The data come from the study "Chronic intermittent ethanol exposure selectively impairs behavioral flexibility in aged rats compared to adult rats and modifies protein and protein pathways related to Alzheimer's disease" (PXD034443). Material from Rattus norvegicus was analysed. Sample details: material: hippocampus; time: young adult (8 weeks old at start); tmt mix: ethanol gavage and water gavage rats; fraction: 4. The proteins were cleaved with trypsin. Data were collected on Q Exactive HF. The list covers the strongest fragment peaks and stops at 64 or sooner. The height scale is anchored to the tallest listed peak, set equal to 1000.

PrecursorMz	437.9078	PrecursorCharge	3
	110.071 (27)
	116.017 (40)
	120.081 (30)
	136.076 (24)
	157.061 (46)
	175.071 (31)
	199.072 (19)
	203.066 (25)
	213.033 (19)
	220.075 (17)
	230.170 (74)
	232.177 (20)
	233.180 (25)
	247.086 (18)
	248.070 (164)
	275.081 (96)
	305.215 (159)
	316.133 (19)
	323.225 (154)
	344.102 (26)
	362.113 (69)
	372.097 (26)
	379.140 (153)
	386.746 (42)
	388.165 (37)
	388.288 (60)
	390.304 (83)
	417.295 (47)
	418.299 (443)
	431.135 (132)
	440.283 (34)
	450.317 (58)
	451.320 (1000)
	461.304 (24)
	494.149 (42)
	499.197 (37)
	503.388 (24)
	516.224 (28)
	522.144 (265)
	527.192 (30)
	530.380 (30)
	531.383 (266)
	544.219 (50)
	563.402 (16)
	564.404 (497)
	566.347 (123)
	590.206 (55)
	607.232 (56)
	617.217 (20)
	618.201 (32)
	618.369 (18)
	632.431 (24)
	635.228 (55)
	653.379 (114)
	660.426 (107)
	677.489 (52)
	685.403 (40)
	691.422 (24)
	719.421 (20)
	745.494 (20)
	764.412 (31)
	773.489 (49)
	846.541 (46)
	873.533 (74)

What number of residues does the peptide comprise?
Its length is 8 residues.

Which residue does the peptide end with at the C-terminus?
It is lysine (K).

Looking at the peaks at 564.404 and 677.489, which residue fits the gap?
gap=113.085; residue=leucine or isoleucine (L/I); residue mass=113.084

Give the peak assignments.
| m/z | ion |
|---|---|
| 220.075 | a2 |
| 247.086 | internal C(cam)N-CO |
| 248.070 | b2 |
| 275.081 | internal C(cam)N |
| 305.215 | cleaved tag |
| 344.102 | b3-H2O |
| 362.113 | b3 |
| 388.165 | internal NC(cam)L |
| 451.320 | y1 |
| 494.149 | a4 |
| 522.144 | b4 |
| 564.404 | y2 |
| 607.232 | a5 |
| 617.217 | b5-H2O |
| 618.201 | b5-NH3 |
| 635.228 | b5 |
| 677.489 | y3 |

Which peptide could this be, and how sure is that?
  SC(cam)NC(cam)LLLK(tmtpro) [99%]

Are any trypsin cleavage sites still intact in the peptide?
It has none.